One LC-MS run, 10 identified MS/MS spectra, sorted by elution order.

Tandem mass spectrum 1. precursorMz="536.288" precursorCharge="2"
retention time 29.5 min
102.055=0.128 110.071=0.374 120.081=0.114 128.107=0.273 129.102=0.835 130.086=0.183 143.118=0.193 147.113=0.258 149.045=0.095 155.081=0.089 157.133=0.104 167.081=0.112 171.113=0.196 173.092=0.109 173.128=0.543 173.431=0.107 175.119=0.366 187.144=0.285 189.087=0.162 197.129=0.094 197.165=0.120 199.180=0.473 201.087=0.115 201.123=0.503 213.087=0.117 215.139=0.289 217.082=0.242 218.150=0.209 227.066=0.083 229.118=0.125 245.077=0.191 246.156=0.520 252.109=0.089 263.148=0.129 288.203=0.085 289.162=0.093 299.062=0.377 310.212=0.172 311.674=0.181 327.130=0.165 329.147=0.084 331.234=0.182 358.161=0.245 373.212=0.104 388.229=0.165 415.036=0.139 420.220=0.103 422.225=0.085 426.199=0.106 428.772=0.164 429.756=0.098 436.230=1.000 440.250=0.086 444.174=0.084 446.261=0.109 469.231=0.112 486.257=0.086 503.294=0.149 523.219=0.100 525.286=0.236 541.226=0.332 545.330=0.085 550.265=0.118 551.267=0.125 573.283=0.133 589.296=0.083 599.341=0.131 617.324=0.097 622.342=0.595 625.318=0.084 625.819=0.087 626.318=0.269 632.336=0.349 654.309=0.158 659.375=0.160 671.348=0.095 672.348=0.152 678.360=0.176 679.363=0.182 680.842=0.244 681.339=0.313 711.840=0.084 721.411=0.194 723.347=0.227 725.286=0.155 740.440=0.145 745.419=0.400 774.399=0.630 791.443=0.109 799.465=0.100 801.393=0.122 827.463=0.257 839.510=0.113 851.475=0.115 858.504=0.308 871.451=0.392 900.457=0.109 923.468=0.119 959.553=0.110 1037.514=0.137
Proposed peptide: VTPN(deam)NVDIAK, probable
Elemental formula: C46H78N12O17
Calculated monoisotopic mass: 1070.5608 Da
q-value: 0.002
Explained peaks: 436.230 is y8^2, 129.102 is y1-H2O, 774.399 is y7, 173.128 is a2, 201.123 is b2, 871.451 is y8, 541.226 is internal-PN(deam)NVD, 626.318 is b6, 147.113 is y1, 218.150 is y2, 130.086 is y1-NH3, 331.234 is y3, 327.130 is internal-PN(deam)N, 659.375 is y6, 654.309 is internal-PN(deam)NVDI, 446.261 is y4, 426.199 is internal-PN(deam)NV, 545.330 is y5, 329.147 is internal-N(deam)NV, 444.174 is internal-N(deam)NVD

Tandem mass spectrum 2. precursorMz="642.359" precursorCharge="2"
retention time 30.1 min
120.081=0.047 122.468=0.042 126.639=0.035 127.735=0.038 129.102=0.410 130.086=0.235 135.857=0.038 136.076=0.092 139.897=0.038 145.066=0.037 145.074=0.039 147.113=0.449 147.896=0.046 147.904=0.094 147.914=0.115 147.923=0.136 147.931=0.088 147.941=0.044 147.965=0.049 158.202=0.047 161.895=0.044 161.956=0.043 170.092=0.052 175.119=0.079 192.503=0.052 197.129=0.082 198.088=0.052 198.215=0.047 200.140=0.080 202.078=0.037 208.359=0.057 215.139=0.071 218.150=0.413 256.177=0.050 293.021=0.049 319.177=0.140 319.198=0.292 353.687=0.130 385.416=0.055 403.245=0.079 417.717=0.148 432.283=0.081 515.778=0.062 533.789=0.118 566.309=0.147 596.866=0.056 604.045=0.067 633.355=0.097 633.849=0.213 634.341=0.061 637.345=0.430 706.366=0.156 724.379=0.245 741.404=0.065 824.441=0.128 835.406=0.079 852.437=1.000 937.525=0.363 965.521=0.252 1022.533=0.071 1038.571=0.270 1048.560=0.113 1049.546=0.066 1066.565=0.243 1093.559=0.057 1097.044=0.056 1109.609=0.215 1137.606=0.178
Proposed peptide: RVFYASQLTAK, secure
Elemental formula: C59H94N16O16
Calculated monoisotopic mass: 1282.7034 Da
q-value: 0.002
Explained peaks: 852.437 is b7, 147.113 is y1, 637.345 is b5, 218.150 is y2, 129.102 is y1-H2O, 937.525 is a8, 319.198 is y3, 1038.571 is a9, 965.521 is b8, 724.379 is b6, 1066.565 is b9, 130.086 is y1-NH3, 1109.609 is y10-H2O, 633.849 is prec-NH3^2, 1137.606 is b10, 706.366 is b6-H2O, 417.717 is b7-H2O^2, 566.309 is b4, 319.177 is b5^2, 353.687 is b6-H2O^2, 824.441 is a7, 533.789 is b9^2, 1048.560 is b9-H2O, 633.355 is prec-H2O^2, 136.076 is imm Y, 197.129 is internal-LT-H2O, 432.283 is y4, 200.140 is y2-H2O, 403.245 is b3, 835.406 is b7-NH3, 215.139 is internal-LT, 1049.546 is b9-NH3, 256.177 is b2, 120.081 is imm F

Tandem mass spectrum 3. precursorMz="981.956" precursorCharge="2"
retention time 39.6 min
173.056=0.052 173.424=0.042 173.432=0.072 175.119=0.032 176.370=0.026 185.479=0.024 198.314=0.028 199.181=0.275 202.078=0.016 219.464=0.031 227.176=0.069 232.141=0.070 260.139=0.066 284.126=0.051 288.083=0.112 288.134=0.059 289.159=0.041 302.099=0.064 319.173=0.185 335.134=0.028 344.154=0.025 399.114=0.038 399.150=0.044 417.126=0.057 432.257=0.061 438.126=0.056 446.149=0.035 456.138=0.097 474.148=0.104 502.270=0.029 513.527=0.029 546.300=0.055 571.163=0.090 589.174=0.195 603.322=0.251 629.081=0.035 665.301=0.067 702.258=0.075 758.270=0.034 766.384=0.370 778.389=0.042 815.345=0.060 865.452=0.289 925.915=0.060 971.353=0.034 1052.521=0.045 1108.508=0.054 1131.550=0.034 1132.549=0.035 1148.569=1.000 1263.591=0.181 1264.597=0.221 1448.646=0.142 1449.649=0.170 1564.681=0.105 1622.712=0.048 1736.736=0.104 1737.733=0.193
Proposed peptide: LIN(deam)GDGEDPADVYGNISGR, probable
Elemental formula: C82H127N23O33
Calculated monoisotopic mass: 1961.8967 Da
Explained peaks: 1148.569 is y11, 766.384 is y7, 865.452 is y8, 199.181 is a2, 603.322 is y6, 1264.597 is y12+i, 1737.733 is y17+i, 319.173 is y3, 1263.591 is y12, 1449.649 is y14, 288.083 is internal-N(deam)GD, 1564.681 is y15, 1736.736 is y17, 232.141 is y2, 227.176 is b2, 302.099 is internal-DGE, 432.257 is y4, 815.345 is b8, 417.126 is internal-DGED, 546.300 is y5, 173.056 is internal-N(deam)G, 284.126 is internal-DPA, 399.150 is internal-GEDP, 1132.549 is y11-NH3+i, 1131.550 is y11-NH3, 175.119 is y1, 335.134 is internal-YGN

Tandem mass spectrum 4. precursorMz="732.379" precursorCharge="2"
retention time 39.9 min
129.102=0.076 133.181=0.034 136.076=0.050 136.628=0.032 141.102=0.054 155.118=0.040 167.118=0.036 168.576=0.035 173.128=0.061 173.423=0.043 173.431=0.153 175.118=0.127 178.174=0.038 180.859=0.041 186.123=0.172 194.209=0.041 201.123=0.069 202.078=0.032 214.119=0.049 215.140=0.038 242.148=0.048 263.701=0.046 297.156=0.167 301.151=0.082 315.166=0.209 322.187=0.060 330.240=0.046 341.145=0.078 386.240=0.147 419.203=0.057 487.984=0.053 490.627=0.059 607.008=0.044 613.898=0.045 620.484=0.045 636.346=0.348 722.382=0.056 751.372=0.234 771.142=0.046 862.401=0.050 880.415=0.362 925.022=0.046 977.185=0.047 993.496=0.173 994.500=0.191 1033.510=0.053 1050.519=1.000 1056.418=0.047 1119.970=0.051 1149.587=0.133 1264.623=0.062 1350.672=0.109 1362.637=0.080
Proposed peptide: ISNVGLEN(deam)SLNFR, secure
Elemental formula: C63H102N18O22
Calculated monoisotopic mass: 1462.7416 Da
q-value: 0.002
Explained peaks: 1050.519 is y9, 880.415 is y7, 636.346 is y5, 751.372 is y6, 315.166 is b3, 994.500 is y8+i, 993.496 is y8, 186.123 is internal-NV-CO, 297.156 is b3-H2O, 1149.587 is y10, 175.118 is y1, 1350.672 is y12, 301.151 is internal-SNV, 201.123 is b2, 173.128 is a2, 322.187 is y2, 419.203 is y3-NH3, 862.401 is y7-H2O, 214.119 is internal-NV

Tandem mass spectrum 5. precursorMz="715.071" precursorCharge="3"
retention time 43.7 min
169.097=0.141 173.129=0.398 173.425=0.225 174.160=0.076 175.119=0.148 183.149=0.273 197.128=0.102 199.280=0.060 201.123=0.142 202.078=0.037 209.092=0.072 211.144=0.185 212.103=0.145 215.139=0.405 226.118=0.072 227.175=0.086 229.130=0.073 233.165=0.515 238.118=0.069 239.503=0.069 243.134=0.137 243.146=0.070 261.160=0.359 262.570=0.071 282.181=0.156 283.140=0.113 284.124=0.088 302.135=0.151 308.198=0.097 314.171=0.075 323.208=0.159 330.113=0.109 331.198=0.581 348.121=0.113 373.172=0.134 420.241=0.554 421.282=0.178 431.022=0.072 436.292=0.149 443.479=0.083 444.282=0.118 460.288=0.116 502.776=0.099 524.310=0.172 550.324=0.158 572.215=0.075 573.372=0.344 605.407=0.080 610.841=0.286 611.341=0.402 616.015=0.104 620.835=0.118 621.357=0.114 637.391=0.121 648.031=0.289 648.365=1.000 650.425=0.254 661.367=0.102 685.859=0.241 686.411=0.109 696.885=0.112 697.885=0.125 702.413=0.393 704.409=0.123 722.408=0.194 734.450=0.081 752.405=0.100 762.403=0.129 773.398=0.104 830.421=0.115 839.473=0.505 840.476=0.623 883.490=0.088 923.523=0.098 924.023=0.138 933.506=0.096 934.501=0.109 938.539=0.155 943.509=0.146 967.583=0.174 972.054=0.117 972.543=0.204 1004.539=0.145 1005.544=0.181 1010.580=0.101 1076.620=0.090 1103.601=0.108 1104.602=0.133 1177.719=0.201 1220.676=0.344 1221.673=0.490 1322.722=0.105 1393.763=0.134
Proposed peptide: SLPPLLEATPNAVHELTLAR as its M+1 isotope, secure
Elemental formula: C96H160N26O29
Calculated monoisotopic mass: 2141.1845 Da
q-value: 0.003
Explained peaks: 648.365 is y18^3+i, 840.476 is y7+i, 420.241 is y7^2, 839.473 is y7, 1221.673 is y11+i, 611.341 is y11^2+i, 173.129 is a2, 702.413 is y6, 573.372 is y5, 1220.676 is y11, 648.031 is y18^3, 610.841 is y11^2, 421.282 is internal-LPPL, 524.310 is internal-PLLEA, 550.324 is internal-PPLLE, 938.539 is y8, 302.135 is internal-EAT, 175.119 is y1, 201.123 is b2, 460.288 is y4, 621.357 is internal-PPLLEA, 283.140 is internal-PNA, 696.885 is y13^2, 661.367 is y12^2, 752.405 is y14-H2O^2, 308.198 is internal-LPP, 284.124 is internal-EAT-H2O, 314.171 is internal-LEA, 229.130 is y2-NH3

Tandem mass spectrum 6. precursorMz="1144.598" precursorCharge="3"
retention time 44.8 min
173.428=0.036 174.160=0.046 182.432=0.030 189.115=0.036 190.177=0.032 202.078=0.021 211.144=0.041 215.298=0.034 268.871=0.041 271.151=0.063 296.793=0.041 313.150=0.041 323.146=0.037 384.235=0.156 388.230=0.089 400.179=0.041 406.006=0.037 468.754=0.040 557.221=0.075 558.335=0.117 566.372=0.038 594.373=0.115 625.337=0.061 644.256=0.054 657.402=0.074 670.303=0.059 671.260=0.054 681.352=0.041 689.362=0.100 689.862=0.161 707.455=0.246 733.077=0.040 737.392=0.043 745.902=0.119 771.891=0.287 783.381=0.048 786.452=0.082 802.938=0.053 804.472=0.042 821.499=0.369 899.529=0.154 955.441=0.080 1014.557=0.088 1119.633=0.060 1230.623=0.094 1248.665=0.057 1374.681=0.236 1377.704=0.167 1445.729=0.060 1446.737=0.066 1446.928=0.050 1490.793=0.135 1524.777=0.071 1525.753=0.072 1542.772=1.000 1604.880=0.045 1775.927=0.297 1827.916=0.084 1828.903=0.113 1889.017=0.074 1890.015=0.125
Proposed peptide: NRIPIINPSNEEIIGDIPAGSSEDIEVAVAAAR as its M+1 isotope, secure
Elemental formula: C147H244N42O52
Calculated monoisotopic mass: 3429.7740 Da
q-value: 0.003
Explained peaks: 1542.772 is y16, 821.499 is b7, 1775.927 is b16, 771.891 is y16^2, 707.455 is b6, 1374.681 is y14, 1377.704 is b12, 689.862 is b12^2+i, 384.235 is b3, 899.529 is y9, 1490.793 is b13, 1890.015 is b17+i, 745.902 is b13^2, 558.335 is y6, 594.373 is b5, 689.362 is b12^2, 1230.623 is y12, 388.230 is y4, 1014.557 is y10, 1827.916 is y19, 786.452 is y8, 557.221 is internal-PSNEE, 657.402 is y7, 1889.017 is b17, 1525.753 is y16-NH3, 1524.777 is y16-H2O, 1446.737 is y15+i, 271.151 is b2, 1445.729 is y15, 1119.633 is b10, 670.303 is internal-PSNEEI, 1248.665 is b11, 737.392 is b13-NH3^2, 804.472 is b7-NH3, 313.150 is internal-PAGS, 211.144 is internal-IP, 566.372 is a5

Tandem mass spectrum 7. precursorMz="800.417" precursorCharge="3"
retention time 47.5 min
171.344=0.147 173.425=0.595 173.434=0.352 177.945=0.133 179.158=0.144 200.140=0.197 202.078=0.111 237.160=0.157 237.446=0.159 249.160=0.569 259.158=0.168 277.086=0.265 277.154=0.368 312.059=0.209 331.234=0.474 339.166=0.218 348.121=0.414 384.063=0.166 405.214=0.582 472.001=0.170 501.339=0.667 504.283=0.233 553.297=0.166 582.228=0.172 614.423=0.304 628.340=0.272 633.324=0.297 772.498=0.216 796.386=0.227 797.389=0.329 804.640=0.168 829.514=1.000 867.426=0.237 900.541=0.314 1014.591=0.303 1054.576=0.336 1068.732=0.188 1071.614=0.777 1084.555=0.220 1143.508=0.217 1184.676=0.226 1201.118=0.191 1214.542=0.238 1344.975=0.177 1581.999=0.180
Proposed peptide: LYQVEYAM(ox)EAIGNAGSAIGILAK as its M+1 isotope, secure
Elemental formula: C107H172N26O34S
Calculated monoisotopic mass: 2397.2250 Da
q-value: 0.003
Explained peaks: 829.514 is y9, 1071.614 is y12, 501.339 is y5, 405.214 is b3, 249.160 is a2, 331.234 is y3, 348.121 is internal-AM(ox)E, 277.154 is b2, 1054.576 is y12-NH3, 797.389 is b6+i, 900.541 is y10, 614.423 is y6, 1014.591 is y11, 633.324 is b5, 277.086 is internal-M(ox)E, 1214.542 is b10, 867.426 is b7, 504.283 is b4, 796.386 is b6, 1143.508 is b9, 772.498 is y8, 200.140 is y2-H2O

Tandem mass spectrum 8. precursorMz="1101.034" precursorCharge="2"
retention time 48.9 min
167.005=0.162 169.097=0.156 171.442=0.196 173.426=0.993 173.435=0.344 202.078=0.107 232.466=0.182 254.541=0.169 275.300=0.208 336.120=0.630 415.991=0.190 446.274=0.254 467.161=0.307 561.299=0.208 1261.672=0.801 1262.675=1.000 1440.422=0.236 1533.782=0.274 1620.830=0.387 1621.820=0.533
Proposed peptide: DGYMISSGQPVVEYIDSAIR as its M+1 isotope, probable
Elemental formula: C96H150N24O33S
Calculated monoisotopic mass: 2199.0518 Da
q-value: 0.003
Explained peaks: 1262.675 is y11+i, 1261.672 is y11, 336.120 is b3, 1621.820 is y15+i, 1620.830 is y15, 467.161 is b4, 1533.782 is y14, 446.274 is y4, 561.299 is y5

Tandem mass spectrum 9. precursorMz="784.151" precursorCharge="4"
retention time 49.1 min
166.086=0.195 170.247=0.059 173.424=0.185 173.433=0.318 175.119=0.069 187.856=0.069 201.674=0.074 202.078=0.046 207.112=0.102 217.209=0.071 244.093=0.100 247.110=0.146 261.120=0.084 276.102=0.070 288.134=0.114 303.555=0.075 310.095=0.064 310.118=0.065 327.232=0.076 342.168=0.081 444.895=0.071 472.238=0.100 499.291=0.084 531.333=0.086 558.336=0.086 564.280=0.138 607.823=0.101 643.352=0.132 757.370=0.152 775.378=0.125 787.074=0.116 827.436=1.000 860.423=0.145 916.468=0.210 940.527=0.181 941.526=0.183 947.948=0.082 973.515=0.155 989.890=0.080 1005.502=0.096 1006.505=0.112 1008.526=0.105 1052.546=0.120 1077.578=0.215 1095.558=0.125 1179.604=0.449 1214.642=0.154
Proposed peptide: VM(ox)QTWLPASSALLEMMIHHLPSPATAQR as its M+1 isotope, probable
Elemental formula: C138H222N38O39S3
Calculated monoisotopic mass: 3131.5719 Da
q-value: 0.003
Explained peaks: 827.436 is y8, 1179.604 is y22^2, 1077.578 is y10, 916.468 is y16^2, 941.526 is y9+i, 940.527 is y9, 1214.642 is y11, 757.370 is b6-H2O, 247.110 is b2, 643.352 is y6, 775.378 is b6, 1095.558 is y20^2, 288.134 is internal-TW, 1008.526 is y18^2, 607.823 is y11^2, 276.102 is internal-M(ox)Q, 175.119 is y1

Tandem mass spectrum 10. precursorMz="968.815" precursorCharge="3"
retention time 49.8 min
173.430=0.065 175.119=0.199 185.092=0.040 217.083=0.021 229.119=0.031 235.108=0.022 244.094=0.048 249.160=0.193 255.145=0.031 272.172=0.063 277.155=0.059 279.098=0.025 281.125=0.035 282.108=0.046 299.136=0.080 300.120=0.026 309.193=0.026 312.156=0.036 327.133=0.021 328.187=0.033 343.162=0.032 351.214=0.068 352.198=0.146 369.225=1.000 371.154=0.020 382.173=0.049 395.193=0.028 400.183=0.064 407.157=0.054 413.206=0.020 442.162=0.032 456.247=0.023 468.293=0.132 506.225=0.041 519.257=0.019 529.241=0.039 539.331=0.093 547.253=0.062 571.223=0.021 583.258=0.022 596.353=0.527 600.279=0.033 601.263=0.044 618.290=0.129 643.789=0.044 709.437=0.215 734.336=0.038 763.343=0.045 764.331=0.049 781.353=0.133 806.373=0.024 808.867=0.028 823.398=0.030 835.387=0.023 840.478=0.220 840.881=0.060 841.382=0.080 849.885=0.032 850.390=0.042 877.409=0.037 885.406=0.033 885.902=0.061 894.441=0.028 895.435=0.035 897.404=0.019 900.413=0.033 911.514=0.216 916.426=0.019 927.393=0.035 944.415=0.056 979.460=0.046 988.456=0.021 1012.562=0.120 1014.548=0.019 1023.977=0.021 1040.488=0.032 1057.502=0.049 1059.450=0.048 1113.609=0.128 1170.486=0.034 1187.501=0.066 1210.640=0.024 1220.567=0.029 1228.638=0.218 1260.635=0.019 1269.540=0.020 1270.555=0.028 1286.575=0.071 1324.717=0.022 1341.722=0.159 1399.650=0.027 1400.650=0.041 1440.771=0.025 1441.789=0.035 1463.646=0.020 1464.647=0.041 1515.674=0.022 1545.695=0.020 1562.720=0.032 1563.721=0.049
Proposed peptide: YIPSNTFAYYDQVLDTTAMLGAVPPR as its M+1 isotope, secure
Elemental formula: C133H199N31O40S
Calculated monoisotopic mass: 2902.4211 Da
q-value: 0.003
Explained peaks: 369.225 is y3, 596.353 is y6, 840.478 is y8, 1228.638 is y12, 911.514 is y9, 709.437 is y7, 175.119 is y1, 249.160 is a2, 1341.722 is y13, 352.198 is y3-NH3, 468.293 is y4, 618.290 is internal-PSNTFA, 1113.609 is y11, 1012.562 is y10, 539.331 is y5, 299.136 is internal-PSN, 351.214 is y3-H2O, 400.183 is internal-PSNT, 272.172 is y2, 547.253 is internal-PSNTF, 277.155 is b2, 407.157 is internal-YDQ, 1563.721 is b13+i, 1057.502 is b9, 244.094 is internal-DQ, 506.225 is internal-YDQV, 1464.647 is b12+i, 185.092 is internal-PS, 877.409 is b8-NH3, 281.125 is internal-PSN-H2O, 328.187 is internal-VLD, 1562.720 is b13, 343.162 is internal-DQV, 442.162 is internal-YYD, 229.119 is internal-LD, 255.145 is y2-NH3, 823.398 is b7, 1220.567 is b10, 894.441 is b8, 279.098 is internal-YD, 806.373 is b7-NH3, 456.247 is internal-DQVL, 235.108 is internal-AY, 217.083 is internal-DT, 327.133 is internal-YY, 1545.695 is b13-NH3, 1463.646 is b12

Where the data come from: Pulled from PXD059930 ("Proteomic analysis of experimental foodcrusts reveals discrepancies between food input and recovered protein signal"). Salmon, beef fat and beetroot were mixed in 20% steps (21 mixtures), cooked repeatedly in ceramic vessels and the charred foodcrust was sampled after the 1st, 5th and 9th cooking and after 52 days of burial. Proteomics tested how well the recovered proteins reflect the food input. This deposit holds a few food reference runs and a foodcrust run. Digestion was done with trypsin. The instrument was Orbitrap Fusion, and the fragmentation method was HCD.